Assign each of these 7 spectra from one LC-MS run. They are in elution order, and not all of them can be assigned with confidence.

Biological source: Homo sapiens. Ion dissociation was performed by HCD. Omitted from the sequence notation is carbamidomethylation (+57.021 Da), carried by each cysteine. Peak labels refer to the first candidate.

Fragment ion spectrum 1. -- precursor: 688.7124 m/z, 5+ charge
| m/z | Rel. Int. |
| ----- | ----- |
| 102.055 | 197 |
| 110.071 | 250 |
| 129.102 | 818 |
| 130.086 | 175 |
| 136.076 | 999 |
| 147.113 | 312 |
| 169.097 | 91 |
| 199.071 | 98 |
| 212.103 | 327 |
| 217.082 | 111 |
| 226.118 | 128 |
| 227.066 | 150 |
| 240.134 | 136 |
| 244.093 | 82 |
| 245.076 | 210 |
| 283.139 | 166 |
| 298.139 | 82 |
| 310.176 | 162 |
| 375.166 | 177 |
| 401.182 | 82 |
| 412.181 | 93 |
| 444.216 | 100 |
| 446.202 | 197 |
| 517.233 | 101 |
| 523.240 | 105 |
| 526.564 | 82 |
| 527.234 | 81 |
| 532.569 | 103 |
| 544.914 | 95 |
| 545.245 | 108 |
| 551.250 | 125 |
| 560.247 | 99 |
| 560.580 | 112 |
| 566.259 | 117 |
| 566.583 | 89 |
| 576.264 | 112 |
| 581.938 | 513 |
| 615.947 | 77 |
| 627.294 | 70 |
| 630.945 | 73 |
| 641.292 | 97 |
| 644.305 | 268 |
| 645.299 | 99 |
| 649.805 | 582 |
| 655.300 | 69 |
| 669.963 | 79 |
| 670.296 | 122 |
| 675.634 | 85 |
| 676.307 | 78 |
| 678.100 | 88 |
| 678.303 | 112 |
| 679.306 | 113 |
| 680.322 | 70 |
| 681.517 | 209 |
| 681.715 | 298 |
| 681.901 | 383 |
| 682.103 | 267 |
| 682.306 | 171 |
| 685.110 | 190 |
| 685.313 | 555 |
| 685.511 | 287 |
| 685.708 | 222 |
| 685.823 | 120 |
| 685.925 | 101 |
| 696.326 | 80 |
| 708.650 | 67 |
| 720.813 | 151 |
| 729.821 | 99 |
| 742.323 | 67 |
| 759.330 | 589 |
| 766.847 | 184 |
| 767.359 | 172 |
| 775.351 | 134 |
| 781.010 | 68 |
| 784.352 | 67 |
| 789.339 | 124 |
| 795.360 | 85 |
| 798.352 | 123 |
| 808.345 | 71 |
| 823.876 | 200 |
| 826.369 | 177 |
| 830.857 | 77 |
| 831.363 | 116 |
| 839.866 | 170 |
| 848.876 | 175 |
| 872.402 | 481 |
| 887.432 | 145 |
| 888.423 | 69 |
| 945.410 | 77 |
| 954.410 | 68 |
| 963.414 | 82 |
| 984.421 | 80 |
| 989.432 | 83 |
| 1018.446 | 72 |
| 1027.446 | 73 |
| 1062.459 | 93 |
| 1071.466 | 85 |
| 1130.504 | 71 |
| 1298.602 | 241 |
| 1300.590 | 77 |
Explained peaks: 147.113 [y1+ +K] | 310.176 [y2+ +Y] | 644.305 [y5+ +GNY] | 759.330 [y6+ +N(+0.98)] | 887.432 [y7+ +K] | 444.216 [y7++] | 1130.504 [y9+ +NE] | 401.182 [y10+++ +A] | 1298.602 [y11+ +P] | 649.805 [y11++] | 766.847 [y13++ +YA] | 823.876 [y14++ +N] | 872.402 [y15++ +P] | 581.938 [y15+++] | 245.076 [b2+ +ED] | 729.821 [b12++] | 798.352 [b13++ +H] | 532.569 [b13+++] | 848.876 [b14++ +T] | 954.410 [b16++ +PN] | 1071.466 [b18++ +YA] | 129.102 [y1-H2O+] | 130.086 [y1-NH3+] | 641.292 [y11-NH3++] | 227.066 [b2-H2O+] | 696.326 [b6-H2O+] | 720.813 [b12-H2O++] | 789.339 [b13-H2O++] | 839.866 [b14-H2O++] | 945.410 [b16-H2O++] | 1027.446 [b17-NH3++] | 1062.459 [b18-H2O++] | 102.055 [a1+] | 217.082 [a2+] | 685.110 [p-H2O^5] | 169.097 [internal-AP] | 212.103 [internal-PN] | 240.134 [internal-APA] | 244.093 [internal-NE] | 283.139 [internal-PAN] | 375.166 [internal-PNY] | 412.181 [internal-PANE] | 446.202 [internal-PNYA] | 655.300 [internal-PANEKN(+0.98)] | 110.071 [Imm-H] | 136.076 [Imm-Y] | 685.313 [p-H2O^5 iso1] | 685.511 [p-H2O^5 iso2] | 685.708 [p-H2O^5 iso3]
Call: EDVNKQEEKNEDHTPNYAPANEKN(+0.98)GNYYK (0.95)

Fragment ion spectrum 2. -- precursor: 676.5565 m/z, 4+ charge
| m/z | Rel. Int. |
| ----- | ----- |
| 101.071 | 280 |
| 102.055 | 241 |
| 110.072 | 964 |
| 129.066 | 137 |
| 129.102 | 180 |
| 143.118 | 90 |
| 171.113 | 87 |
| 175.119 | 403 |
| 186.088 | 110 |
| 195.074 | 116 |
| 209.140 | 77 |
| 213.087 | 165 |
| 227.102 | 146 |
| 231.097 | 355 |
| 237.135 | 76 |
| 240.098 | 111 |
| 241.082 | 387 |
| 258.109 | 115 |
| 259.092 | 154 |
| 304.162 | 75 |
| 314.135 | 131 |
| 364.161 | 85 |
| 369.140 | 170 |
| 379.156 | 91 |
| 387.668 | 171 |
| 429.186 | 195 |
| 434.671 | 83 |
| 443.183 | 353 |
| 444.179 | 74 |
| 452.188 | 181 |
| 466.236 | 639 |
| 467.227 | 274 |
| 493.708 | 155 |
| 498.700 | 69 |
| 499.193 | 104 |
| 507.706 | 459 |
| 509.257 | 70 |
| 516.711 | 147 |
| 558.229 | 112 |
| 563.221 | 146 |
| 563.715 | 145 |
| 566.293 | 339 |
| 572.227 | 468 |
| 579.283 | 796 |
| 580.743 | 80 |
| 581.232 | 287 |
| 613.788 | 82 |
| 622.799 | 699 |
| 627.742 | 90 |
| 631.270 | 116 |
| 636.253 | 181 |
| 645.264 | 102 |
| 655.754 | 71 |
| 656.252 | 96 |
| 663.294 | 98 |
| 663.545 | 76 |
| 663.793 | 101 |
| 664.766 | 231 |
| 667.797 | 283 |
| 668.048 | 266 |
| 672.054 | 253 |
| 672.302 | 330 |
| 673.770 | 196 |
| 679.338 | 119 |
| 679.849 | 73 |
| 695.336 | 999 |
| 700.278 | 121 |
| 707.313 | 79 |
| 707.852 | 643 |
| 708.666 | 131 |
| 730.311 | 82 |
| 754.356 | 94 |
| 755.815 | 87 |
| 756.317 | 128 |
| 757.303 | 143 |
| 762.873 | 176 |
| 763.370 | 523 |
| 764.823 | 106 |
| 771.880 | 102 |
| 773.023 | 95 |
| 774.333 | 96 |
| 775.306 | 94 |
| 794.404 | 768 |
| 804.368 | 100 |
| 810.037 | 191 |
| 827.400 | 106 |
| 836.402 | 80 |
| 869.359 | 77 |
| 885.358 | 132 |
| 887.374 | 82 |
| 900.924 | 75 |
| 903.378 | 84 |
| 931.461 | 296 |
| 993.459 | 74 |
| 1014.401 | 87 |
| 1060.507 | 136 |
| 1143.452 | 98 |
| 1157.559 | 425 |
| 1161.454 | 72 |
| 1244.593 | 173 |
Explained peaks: 175.119 [y1+ +R] | 304.162 [y2+ +E] | 467.227 [y3+ +Y] | 566.293 [y4+ +V] | 695.336 [y5+ +E] | 794.404 [y6+ +V] | 931.461 [y7+ +H] | 466.236 [y7++] | 1060.507 [y8+ +E] | 1157.559 [y9+ +P] | 579.283 [y9++] | 1244.593 [y10+ +S] | 622.799 [y10++] | 679.338 [y11++ +L] | 707.852 [y12++ +G] | 771.880 [y13++ +Q] | 836.402 [y14++ +E] | 900.924 [y15++ +E] | 708.666 [y18+++ +HGQ(+0.98)] | 258.109 [b2+ +QE] | 774.333 [b7+] | 387.668 [b7++] | 903.378 [b8+ +Q(+0.98)] | 452.188 [b8++] | 516.711 [b9++ +E] | 1161.454 [b10+ +E] | 581.232 [b10++] | 645.264 [b11++ +Q] | 673.770 [b12++ +G] | 730.311 [b13++ +L] | 613.788 [y10-H2O++] | 762.873 [y13-H2O++] | 763.370 [y13-NH3++] | 827.400 [y14-H2O++] | 240.098 [b2-H2O+] | 241.082 [b2-NH3+] | 369.140 [b3-NH3+] | 563.221 [b5-NH3+] | 700.278 [b6-NH3+] | 756.317 [b7-H2O+] | 757.303 [b7-NH3+] | 379.156 [b7-NH3++] | 885.358 [b8-H2O+] | 1014.401 [b9-H2O+] | 507.706 [b9-H2O++] | 1143.452 [b10-H2O+] | 572.227 [b10-H2O++] | 636.253 [b11-H2O++] | 664.766 [b12-H2O++] | 764.823 [b14-H2O++] | 101.071 [a1+] | 672.054 [p-H2O++++] | 672.302 [p-NH3++++] | 143.118 [internal-GL-CO] | 171.113 [internal-GL] | 186.088 [internal-QG] | 209.140 [internal-HV-CO] | 227.102 [internal-PE] | 231.097 [internal-Q(+0.98)E-CO] | 237.135 [internal-HV] | 259.092 [internal-Q(+0.98)E] | 314.135 [internal-SPE] | 364.161 [internal-PEH] | 102.055 [Imm-E] | 110.072 [Imm-H]
Call: QEQGHHGQ(+0.98)EEQGLSPEHVEVYER (0.80); else Q(+0.98)EQGHHGQEEQGLSPEHVEVYER (0.15)

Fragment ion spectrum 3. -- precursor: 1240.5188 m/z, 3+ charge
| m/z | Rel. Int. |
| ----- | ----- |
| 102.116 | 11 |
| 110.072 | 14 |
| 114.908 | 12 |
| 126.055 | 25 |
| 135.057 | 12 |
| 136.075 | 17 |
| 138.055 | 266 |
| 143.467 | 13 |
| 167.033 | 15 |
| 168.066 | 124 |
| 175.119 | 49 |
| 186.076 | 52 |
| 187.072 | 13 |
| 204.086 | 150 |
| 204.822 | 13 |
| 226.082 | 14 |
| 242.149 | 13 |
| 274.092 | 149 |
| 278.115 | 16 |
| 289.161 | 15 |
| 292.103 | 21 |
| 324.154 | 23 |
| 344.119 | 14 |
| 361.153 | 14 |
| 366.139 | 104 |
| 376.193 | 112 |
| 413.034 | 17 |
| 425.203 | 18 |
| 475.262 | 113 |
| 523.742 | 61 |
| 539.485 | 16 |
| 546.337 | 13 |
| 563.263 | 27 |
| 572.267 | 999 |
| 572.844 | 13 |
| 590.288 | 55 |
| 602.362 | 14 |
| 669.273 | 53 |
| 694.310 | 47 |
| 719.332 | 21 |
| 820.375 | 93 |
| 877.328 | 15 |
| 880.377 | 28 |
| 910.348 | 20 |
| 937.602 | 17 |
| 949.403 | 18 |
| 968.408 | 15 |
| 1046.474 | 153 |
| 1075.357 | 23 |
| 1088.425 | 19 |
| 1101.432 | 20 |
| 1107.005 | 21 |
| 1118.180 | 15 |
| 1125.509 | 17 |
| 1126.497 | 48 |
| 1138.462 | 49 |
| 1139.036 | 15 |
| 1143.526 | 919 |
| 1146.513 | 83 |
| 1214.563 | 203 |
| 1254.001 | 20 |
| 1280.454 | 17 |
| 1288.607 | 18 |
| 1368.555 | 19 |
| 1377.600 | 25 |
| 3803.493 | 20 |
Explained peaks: 175.119 [y1+ +R] | 289.161 [y2+ +N] | 376.193 [y3+ +S] | 475.262 [y4+ +V] | 590.288 [y5+ +D] | 719.332 [y6+ +E] | 820.375 [y7+ +T] | 1046.474 [y9+ +PE] | 523.742 [y9++] | 1143.526 [y10+ +P] | 572.267 [y10++] | 1214.563 [y11+ +A] | 242.149 [b3+ +GLA] | 694.310 [b7+] | 880.377 [b9+ +GE] | 1138.462 [b11+ +EE] | 1368.555 [b13+ +TE] | 1125.509 [y10-H2O+] | 1126.497 [y10-NH3+] | 563.263 [y10-H2O++] | 187.072 [internal-EG] | 278.115 [internal-NY] | 324.154 [internal-PPE] | 344.119 [internal-NND] | 425.203 [internal-PPET] | 669.273 [internal-PPETED] | 110.072 [Imm-H] | 136.075 [Imm-Y]
Call: GLAHEGEGEEETENNDSETAENYAPPETEDVSNR (0.90)

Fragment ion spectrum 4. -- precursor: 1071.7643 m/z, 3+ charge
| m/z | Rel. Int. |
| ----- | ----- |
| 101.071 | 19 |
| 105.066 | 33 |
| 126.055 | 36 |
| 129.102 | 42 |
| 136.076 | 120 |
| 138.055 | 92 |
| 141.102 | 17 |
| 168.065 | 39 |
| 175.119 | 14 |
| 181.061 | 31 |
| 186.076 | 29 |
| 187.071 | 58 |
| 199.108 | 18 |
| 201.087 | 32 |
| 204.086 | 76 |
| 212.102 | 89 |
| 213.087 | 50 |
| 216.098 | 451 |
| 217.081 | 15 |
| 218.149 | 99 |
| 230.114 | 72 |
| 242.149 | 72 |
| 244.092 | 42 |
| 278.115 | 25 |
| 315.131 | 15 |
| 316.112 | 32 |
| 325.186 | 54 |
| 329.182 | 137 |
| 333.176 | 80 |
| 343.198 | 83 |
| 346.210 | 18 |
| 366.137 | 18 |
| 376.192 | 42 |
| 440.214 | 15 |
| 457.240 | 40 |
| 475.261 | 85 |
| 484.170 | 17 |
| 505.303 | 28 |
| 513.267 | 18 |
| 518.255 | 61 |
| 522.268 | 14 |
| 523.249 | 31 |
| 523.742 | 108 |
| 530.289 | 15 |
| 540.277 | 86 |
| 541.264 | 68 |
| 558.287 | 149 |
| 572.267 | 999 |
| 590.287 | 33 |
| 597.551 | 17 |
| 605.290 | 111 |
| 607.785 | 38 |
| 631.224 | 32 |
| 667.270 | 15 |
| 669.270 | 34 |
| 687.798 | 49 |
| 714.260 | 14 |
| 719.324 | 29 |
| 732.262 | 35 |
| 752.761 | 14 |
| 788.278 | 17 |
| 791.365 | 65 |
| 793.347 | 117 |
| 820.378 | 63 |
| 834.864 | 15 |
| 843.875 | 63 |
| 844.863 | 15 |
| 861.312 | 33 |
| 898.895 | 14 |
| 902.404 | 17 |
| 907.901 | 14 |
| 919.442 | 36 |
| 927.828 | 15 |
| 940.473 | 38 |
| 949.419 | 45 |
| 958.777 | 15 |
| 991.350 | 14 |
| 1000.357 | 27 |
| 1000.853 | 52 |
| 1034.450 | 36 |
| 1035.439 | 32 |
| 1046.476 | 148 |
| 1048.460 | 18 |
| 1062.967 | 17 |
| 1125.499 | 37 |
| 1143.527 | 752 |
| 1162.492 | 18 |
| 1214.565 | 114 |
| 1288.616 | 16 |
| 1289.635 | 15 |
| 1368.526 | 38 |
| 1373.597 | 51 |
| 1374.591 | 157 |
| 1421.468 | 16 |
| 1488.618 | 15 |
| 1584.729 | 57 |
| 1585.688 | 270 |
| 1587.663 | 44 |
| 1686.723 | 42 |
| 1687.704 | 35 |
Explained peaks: 175.119 [y1+ +R] | 376.192 [y3+ +SN] | 475.261 [y4+ +V] | 590.287 [y5+ +D] | 719.324 [y6+ +E] | 820.378 [y7+ +T] | 949.419 [y8+ +E] | 1046.476 [y9+ +P] | 523.742 [y9++] | 1143.527 [y10+ +P] | 572.267 [y10++] | 1214.565 [y11+ +A] | 607.785 [y11++] | 187.071 [b2+ +GE] | 244.092 [b3+ +G] | 631.224 [b6+ +EEE] | 732.262 [b7+ +T] | 861.312 [b8+ +E] | 1421.468 [b13+] | 484.170 [b5-H2O+] | 714.260 [b7-H2O+] | 216.098 [a3+] | 201.087 [internal-AE] | 217.081 [internal-SE] | 278.115 [internal-NY] | 315.131 [internal-AEN] | 316.112 [internal-EGE] | 669.270 [internal-PPETED] | 136.076 [Imm-Y]
Call: GEGEEETENN(+0.98)DSETAENYAPPETEDVSNR (0.45); else GEGEEETEN(+0.98)NDSETAENYAPPETEDVSNR (0.40); else GEGEEETENNDSETAEN(+0.98)YAPPETEDVSNR (0.15)

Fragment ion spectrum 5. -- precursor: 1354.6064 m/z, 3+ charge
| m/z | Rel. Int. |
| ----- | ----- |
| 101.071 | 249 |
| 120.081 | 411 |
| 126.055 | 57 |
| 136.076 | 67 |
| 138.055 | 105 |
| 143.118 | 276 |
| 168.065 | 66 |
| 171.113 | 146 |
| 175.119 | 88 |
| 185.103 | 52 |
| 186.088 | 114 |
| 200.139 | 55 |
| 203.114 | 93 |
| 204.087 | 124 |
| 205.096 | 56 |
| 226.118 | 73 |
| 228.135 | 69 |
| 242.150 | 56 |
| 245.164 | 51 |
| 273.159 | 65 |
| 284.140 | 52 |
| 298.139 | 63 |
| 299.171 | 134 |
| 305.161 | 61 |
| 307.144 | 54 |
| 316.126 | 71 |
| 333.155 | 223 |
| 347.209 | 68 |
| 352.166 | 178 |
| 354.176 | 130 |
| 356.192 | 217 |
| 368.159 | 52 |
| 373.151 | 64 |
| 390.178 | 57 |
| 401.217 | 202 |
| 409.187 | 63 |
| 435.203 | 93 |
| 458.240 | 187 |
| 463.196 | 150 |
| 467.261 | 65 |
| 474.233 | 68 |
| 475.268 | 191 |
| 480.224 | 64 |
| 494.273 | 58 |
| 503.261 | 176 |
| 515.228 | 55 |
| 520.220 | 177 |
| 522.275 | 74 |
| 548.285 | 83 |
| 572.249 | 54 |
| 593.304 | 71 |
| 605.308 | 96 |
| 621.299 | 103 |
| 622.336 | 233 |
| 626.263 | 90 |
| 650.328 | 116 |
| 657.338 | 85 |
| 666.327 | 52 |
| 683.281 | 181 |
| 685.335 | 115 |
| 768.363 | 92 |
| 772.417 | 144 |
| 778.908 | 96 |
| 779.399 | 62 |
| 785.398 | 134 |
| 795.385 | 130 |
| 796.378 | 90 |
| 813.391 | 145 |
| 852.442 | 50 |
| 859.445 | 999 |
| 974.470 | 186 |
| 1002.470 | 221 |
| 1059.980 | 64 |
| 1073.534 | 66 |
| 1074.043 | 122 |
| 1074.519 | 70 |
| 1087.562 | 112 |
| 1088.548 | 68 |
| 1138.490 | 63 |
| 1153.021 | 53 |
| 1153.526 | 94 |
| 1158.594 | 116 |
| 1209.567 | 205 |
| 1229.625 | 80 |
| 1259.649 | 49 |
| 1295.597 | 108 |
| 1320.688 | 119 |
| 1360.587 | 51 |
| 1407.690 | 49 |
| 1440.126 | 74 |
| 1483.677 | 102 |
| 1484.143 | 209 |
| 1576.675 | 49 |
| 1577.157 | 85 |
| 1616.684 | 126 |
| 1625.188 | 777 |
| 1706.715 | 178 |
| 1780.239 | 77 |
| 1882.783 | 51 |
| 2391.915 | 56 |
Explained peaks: 175.119 [y1+ +R] | 772.417 [y6+] | 859.445 [y7+ +S] | 974.470 [y8+ +D] | 1087.562 [y9+ +I] | 1158.594 [y10+ +A] | 1229.625 [y11+ +A] | 1002.470 [y18++] | 1059.980 [y19++ +D] | 1153.021 [y20++ +W] | 1209.567 [y21++ +I] | 1295.597 [y23++ +GD] | 1440.126 [y25++ +CE] | 1576.675 [y27++ +WS] | 171.113 [b2+ +GI] | 299.171 [b3+ +Q] | 356.192 [b4+ +G] | 503.261 [b5+ +F] | 650.328 [b6+ +F] | 813.391 [b7+ +Y] | 1616.684 [y28-NH3++] | 795.385 [b7-H2O+] | 143.118 [a2+] | 475.268 [a5+] | 622.336 [a6+] | 785.398 [a7+] | 186.088 [internal-QG] | 200.139 [internal-NL-CO] | 205.096 [internal-GF] | 228.135 [internal-NL] | 242.150 [internal-IQ] | 284.140 [internal-PW] | 333.155 [internal-QGF] | 352.166 [internal-GFF] | 480.224 [internal-QGFF] | 515.228 [internal-GFFY] | 101.071 [Imm-Q] | 120.081 [Imm-F] | 136.076 [Imm-Y] | 1153.526 [y20++ iso1]
Call: GIQGFFYPWSCEGDIWDRESCGGQAAIDSPNLCLR (0.99)

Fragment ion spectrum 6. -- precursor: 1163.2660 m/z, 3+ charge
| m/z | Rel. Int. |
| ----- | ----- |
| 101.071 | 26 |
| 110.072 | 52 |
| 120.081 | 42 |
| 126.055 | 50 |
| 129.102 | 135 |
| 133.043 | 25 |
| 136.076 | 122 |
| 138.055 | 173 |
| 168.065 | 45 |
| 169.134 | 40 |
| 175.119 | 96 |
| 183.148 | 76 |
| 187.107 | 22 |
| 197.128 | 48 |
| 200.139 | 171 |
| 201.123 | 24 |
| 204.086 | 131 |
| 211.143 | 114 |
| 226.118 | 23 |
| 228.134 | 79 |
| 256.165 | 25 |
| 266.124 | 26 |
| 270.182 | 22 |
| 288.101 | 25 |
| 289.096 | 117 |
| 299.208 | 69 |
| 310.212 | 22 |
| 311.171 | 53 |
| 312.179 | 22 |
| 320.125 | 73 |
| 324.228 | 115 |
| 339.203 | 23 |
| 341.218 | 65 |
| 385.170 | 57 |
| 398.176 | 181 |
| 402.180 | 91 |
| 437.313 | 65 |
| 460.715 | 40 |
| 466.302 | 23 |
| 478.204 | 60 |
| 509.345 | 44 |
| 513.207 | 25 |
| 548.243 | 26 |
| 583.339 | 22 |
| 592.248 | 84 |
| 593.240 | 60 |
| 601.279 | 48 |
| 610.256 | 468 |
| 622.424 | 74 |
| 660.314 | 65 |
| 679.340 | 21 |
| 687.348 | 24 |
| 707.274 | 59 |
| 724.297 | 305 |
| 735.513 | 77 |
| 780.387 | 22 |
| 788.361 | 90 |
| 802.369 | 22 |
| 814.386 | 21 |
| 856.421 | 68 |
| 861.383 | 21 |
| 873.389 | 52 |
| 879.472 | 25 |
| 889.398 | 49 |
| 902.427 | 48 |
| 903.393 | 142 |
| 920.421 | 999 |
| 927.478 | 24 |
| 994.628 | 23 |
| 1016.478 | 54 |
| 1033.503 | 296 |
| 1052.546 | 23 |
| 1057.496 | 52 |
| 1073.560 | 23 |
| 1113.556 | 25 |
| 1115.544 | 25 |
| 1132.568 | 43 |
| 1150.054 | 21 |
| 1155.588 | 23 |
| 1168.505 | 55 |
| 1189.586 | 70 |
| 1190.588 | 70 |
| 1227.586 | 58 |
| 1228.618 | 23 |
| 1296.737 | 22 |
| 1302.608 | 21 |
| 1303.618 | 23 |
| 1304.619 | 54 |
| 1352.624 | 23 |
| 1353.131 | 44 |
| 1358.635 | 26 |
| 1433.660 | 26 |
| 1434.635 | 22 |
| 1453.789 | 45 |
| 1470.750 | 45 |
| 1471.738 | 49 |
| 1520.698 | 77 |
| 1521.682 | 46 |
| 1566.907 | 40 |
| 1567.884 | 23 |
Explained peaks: 398.176 [y3+ +HQN] | 513.207 [y4+ +D] | 610.256 [y5+ +P] | 724.297 [y6+ +N] | 920.421 [y8+ +PV] | 460.715 [y8++] | 1033.503 [y9+ +L] | 1132.568 [y10+ +V] | 1189.586 [y11+ +G] | 1304.619 [y12+ +D] | 1433.660 [y13+ +E] | 1520.698 [y14+ +S] | 200.139 [b2+ +AK] | 299.208 [b3+ +V] | 509.345 [b5+ +PI] | 622.424 [b6+ +I] | 735.513 [b7+ +I] | 994.628 [b10+ +TSA] | 1566.907 [b16+] | 592.248 [y5-H2O+] | 593.240 [y5-NH3+] | 707.274 [y6-NH3+] | 903.393 [y8-NH3+] | 1016.478 [y9-NH3+] | 1115.544 [y10-NH3+] | 169.134 [internal-VP-CO] | 183.148 [internal-PI-CO] | 187.107 [internal-SV] | 197.128 [internal-VP] | 201.123 [internal-LS] | 211.143 [internal-PI] | 266.124 [internal-HQ] | 270.182 [internal-GVL] | 289.096 [internal-CQ] | 310.212 [internal-VPI] | 311.171 [internal-PVN] | 324.228 [internal-PII] | 402.180 [internal-ICQ] | 437.313 [internal-PIII] | 478.204 [internal-PDHQ] | 660.314 [internal-PVNPDH] | 101.071 [Imm-Q] | 110.072 [Imm-H] | 133.043 [Imm-C(cam)] | 1190.588 [y11+ iso1]
Call: AKVPIIITSASVDSAICQLSEDGVLPVNPDHQN (0.99)

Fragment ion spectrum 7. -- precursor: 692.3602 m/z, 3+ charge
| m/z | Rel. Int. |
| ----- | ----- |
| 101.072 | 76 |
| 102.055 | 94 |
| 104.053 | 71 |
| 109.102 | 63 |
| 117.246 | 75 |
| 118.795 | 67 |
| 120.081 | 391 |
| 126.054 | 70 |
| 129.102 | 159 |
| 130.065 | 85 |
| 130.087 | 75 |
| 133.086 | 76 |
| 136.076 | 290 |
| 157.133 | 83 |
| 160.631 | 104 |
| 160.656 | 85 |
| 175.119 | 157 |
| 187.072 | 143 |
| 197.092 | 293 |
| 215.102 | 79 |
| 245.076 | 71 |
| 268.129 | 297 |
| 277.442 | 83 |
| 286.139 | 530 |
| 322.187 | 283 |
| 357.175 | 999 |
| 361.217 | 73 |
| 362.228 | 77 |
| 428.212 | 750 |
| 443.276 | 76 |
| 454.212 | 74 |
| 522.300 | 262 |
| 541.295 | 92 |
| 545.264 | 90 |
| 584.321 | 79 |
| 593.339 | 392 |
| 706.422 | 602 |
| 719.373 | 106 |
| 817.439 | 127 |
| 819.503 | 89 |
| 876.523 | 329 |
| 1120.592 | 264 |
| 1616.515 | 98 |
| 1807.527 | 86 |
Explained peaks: 175.119 [y1+ +R] | 322.187 [y2+ +F] | 522.300 [y4+ +SL] | 593.339 [y5+ +A] | 706.422 [y6+ +L] | 819.503 [y7+ +L] | 876.523 [y8+ +G] | 1120.592 [y10+ +DE] | 215.102 [b2+ +(+42.01)-AT] | 286.139 [b3+ +A] | 357.175 [b4+ +A] | 428.212 [b5+ +A] | 541.295 [b6+ +L] | 197.092 [b2-H2O+] | 268.129 [b3-H2O+] | 187.072 [internal-GE] | 245.076 [internal-ED] | 102.055 [Imm-E] | 120.081 [Imm-F]
Call: (+42.01)-ATAAALGEVEDEGLLASLFR (0.99)